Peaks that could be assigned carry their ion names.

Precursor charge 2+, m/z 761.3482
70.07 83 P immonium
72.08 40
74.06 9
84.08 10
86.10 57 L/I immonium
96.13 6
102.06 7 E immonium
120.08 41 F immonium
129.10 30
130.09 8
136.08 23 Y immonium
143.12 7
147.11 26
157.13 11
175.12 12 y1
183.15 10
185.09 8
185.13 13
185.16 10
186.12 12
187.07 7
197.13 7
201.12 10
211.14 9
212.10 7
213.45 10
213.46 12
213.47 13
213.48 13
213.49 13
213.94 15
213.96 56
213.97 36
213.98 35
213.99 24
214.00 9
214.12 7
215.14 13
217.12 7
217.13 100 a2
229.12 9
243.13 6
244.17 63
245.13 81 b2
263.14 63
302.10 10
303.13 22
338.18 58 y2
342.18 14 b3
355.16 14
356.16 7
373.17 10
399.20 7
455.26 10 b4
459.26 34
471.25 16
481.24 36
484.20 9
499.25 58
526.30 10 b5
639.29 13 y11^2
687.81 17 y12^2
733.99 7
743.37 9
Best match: FPPLADSDEPDYR (confidence 0.99)
Modifications: none
Precursor mass error: +2.3 ppm
Cleavages seen: 7 of 12
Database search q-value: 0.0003
Source protein: mRNA-capping enzyme subunit alpha (CNAG_03610, J9VKH3)
Taxon: Cryptococcus neoformans
Neutral mass: 1520.682 Da
Order not shown by the fragments: D6-D11

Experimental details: Species: Cryptococcus neoformans VNI. For digestion, trypsin was used. These spectra were measured on Q Exactive HF.